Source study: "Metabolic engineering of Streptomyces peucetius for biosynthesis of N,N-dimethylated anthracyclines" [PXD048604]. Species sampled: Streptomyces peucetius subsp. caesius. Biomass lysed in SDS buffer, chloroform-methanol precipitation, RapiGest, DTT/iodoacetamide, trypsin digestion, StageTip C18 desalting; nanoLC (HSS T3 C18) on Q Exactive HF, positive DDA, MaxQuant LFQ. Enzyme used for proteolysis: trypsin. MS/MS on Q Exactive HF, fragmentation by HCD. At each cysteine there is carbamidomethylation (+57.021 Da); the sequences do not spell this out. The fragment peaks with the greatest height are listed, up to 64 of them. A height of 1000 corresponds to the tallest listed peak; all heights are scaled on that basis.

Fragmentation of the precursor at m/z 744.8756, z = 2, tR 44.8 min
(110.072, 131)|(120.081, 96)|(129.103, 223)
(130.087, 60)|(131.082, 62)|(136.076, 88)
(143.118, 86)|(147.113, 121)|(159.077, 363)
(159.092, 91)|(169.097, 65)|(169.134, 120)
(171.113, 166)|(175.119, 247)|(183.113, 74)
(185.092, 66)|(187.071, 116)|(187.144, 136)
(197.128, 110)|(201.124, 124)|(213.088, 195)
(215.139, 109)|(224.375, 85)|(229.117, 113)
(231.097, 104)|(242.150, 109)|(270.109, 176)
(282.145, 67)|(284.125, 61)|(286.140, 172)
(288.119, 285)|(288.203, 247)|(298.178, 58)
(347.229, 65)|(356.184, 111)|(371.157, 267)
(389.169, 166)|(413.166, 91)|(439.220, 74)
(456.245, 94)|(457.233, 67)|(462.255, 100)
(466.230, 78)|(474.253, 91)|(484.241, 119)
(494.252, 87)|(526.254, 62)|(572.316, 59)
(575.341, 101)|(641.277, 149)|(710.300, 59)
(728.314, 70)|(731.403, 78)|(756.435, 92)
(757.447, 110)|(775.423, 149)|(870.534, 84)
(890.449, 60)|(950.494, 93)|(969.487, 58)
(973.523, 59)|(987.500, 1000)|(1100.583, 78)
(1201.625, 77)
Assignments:
y1	147.113
y3	347.229
y4	462.255
y5	575.341
y7	775.423
y8	890.449
y9	987.500
y9(2+)	494.252
y10	1100.583
y11	1201.625
b2	159.077
b3	288.119
b4	389.169
y1-H2O	129.103
y1-NH3	130.087
y9-H2O	969.487
b3-H2O	270.109
b4-H2O	371.157
b5-H2O	484.241
a2	131.082
internal-SL-H2O	183.113
internal-PD-CO	185.092
internal-GE	187.071
internal-TL-CO	187.144
internal-TL-H2O	197.128
internal-SL	201.124
internal-PD	213.088
internal-TL	215.139
internal-LD	229.117
internal-ET	231.097
internal-PDA	284.125
internal-PDAE	413.166
internal-PDAEL	526.254
internal-PDAELD	641.277
Candidates: {"TGETLPDAELDSLK": "99%"}
Modified residues: none; Molecular formula: C63H105N15O26; Error: +0.8 ppm; Explained intensity: 63%; Bond coverage: 10 of 13; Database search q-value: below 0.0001; Source protein: 3-isopropylmalate dehydrogenase (leuB, A0ABY6IC86); Position in protein: 52-65; Taxon: Streptomyces peucetius; Measured neutral mass: 1487.737 Da